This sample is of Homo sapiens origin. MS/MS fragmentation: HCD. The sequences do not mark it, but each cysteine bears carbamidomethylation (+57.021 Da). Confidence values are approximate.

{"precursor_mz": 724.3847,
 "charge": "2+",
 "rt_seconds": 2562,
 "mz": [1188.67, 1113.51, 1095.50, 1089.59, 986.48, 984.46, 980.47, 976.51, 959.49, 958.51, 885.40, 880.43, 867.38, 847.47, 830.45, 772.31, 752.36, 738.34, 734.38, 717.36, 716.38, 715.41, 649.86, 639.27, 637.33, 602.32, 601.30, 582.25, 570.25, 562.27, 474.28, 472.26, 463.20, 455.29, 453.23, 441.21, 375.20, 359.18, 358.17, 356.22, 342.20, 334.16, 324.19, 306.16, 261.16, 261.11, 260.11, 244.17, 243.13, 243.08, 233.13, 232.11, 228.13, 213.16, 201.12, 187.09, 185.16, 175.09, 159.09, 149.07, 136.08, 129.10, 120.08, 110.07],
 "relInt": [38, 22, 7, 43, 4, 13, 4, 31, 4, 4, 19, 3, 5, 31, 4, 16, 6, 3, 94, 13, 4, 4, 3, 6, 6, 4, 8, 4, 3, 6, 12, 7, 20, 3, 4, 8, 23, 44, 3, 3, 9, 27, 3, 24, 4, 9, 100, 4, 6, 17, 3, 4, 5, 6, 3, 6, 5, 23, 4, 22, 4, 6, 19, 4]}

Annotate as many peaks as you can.
b2: 260.11
y6: 734.38
b3: 359.18
y9: 1089.59
y10: 1188.67
y8: 976.51
y7: 847.47
y3: 375.20
b2-NH3: 243.08
y6-NH3: 717.36
internal-VLE: 342.20
b5: 601.30
b4: 472.26
internal-VL: 213.16
y5: 637.33
internal-LE: 243.13
y1-H2O: 129.10
internal-QV: 228.13
internal-VL-CO: 185.16
y2: 261.16
a2: 232.11
Imm-Y: 136.08
y8-NH3: 959.49
y3-NH3: 358.17
y11-H2O^2+: 649.86
internal-LEL: 356.22
internal-VLEL: 455.29
internal-VLE-H2O: 324.19

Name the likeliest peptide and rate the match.
MQVLELPYVNNK
Probability correct: 99%

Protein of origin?
Serpin B11 (SERPINB11, Q96P15), residues 231 to 242.

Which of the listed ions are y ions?
y2, y3, y5, y6, y7, y8, y9 and y10.

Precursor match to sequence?
The computed m/z is 724.3843; the error is therefore +0.5 ppm.

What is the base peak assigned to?
m/z 260.11 = b2; the first 2 residues (MQ), charge 1+.